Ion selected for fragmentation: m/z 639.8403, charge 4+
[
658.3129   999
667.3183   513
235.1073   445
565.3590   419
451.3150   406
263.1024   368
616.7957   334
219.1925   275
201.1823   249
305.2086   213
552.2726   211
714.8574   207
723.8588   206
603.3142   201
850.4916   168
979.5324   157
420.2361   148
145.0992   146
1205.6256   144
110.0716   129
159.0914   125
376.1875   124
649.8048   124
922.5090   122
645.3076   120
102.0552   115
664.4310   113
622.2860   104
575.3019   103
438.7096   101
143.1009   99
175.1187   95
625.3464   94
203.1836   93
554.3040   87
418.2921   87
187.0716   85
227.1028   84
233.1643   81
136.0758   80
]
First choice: (+304.21)-DFHGDLNETLFIGEVNK(+304.21) [0.99]
Molecular formula: C101[13C]14H178N28[15N]2O35
Cleavages seen: 10 of 16
Observed mass: 2555.332 Da
Order not shown by the fragments: F2-D5, L6-N7, F11-I12, G13-E14
Ion assignments: 451.3150: y1; 565.3590: y2; 664.4310: y3; 850.4916: y5; 420.2361: b1; 438.7096: b5^2; 552.2726: b7^2; 616.7957: b8^2; 667.3183: b9^2; 723.8588: b10^2; 658.3129: b9-H2O^2; 714.8574: b10-H2O^2; 187.0716: GE internal; 102.0552: imm E; 110.0716: imm H

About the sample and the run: The sample was sourced from Penaeus vannamei. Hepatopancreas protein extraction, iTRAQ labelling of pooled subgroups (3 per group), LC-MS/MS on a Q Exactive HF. Proteolytic enzyme: trypsin. The peptides were measured on Q Exactive HF.